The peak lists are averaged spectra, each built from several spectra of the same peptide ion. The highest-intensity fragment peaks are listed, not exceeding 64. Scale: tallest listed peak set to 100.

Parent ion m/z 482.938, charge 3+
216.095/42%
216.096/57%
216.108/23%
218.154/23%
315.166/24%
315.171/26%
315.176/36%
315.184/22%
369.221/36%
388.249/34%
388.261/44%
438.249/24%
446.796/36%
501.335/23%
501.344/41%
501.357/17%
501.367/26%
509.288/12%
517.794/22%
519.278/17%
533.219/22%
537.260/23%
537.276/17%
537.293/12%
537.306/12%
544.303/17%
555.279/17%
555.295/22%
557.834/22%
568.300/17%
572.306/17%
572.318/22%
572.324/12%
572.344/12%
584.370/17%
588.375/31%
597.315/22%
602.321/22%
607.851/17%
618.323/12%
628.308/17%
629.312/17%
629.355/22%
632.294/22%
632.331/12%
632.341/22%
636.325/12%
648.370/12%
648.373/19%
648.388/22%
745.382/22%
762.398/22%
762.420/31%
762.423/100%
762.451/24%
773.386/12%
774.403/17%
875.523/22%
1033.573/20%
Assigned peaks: [(218.154, "y2"), (388.261, "y4"), (501.335, "y5"), (648.373, "y6"), (762.420, "y7"), (875.523, "y8"), (438.249, "y8²⁺"), (1033.573, "y10"), (216.096, "b2"), (315.166, "b3"), (572.306, "b6"), (584.370, "y6-CH4SO"), (745.382, "y7-NH3"), (557.834, "y11-H2O²⁺"), (607.851, "y12-NH3²⁺"), (555.279, "b6-NH3"), (544.303, "a6")]
First choice: TNVVGTLNM[Oxidation]LGLAK - 99%
Mods: oxidation on M9
Molecular formula: C62H111N17O20S
Calculated monoisotopic mass: 1445.7912 Da
Cleavages seen: 9 of 13
Order not shown by the fragments: T1-N2, G5-T6, G11-L12, A13-K14

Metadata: The biological material was derived from Zea mays. Fragmentation method: CID.